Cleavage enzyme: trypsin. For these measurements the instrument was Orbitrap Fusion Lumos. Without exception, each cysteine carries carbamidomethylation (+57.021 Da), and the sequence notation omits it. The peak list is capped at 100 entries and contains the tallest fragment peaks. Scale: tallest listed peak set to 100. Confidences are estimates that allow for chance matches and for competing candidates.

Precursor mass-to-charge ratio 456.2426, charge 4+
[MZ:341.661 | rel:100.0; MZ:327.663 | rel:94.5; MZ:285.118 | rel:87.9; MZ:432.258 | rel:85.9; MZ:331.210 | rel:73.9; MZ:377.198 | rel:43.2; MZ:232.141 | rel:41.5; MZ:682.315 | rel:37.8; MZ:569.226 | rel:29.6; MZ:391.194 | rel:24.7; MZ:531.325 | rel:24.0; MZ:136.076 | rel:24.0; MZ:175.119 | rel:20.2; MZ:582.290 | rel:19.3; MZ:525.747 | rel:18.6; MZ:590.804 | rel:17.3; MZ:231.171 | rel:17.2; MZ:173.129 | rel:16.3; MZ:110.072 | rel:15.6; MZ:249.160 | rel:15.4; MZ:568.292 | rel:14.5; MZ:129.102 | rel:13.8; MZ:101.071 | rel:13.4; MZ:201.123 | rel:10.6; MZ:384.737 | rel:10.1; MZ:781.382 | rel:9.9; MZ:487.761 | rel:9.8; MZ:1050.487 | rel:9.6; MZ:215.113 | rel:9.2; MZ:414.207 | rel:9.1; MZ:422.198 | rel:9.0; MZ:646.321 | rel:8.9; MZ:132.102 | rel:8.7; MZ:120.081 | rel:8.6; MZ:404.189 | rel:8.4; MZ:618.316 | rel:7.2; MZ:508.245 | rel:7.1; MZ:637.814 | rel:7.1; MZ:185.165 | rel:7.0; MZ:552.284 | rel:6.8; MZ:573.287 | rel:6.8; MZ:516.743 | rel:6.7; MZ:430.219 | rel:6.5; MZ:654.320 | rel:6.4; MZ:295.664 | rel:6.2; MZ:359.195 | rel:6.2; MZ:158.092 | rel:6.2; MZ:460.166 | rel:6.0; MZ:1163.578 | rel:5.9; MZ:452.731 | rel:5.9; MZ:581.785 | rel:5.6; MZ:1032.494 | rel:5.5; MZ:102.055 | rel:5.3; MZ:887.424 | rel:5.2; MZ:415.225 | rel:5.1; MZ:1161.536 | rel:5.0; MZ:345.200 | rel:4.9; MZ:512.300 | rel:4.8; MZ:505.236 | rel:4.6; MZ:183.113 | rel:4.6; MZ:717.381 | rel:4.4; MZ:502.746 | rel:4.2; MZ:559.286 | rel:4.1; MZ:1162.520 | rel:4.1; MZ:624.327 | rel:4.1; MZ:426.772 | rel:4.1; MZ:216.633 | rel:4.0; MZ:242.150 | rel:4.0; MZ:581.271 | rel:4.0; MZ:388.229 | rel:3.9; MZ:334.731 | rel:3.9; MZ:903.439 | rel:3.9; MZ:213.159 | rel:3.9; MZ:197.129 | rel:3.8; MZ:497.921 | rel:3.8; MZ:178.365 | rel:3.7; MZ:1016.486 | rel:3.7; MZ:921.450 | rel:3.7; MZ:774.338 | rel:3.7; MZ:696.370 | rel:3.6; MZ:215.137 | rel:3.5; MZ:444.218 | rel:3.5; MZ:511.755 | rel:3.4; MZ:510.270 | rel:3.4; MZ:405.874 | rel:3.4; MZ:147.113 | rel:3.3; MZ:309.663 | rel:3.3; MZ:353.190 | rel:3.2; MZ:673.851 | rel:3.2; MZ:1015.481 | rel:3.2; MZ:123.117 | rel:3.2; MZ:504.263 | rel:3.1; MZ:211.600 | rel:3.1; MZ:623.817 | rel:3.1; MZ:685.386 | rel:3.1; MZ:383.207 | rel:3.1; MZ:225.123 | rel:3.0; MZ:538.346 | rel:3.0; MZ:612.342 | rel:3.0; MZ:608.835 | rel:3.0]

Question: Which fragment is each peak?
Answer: 101.071 is Q immonium, 102.055 is E immonium, 110.072 is H immonium, 136.076 is Y immonium, 158.092 is y1-NH3, 175.119 is y1, 215.113 is y2-NH3, 216.633 is y4²⁺, 232.141 is y2, 249.160 is a2, 331.210 is y3, 432.258 is y4, 497.921 is b12³⁺, 516.743 is b8-H2O²⁺, 525.747 is b8²⁺, 531.325 is y5, 573.287 is b9-H2O²⁺, 582.290 is b9²⁺, 637.814 is b10-NH3²⁺, 646.321 is b10²⁺, 696.370 is y12-NH3²⁺, 903.439 is b7-H2O, 921.450 is b7, 1050.487 is b8, 1163.578 is b9

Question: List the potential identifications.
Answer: LYHSKYEELQVTVGR
ID confidence: confident

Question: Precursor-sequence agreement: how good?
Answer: That is an error of -0.4 ppm, since the calculated m/z is 456.2428.

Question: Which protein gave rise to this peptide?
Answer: Keratin, type II cytoskeletal 2 epidermal (KRT2, P35908), residues 370 to 384.

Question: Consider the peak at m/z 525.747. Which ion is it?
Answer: The peak at m/z 525.747 is the ion b8²⁺, which here means the first 8 residues (LYHSKYEE), charge 2+.

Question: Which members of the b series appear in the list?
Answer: b7, b8, b9, b10 and b12.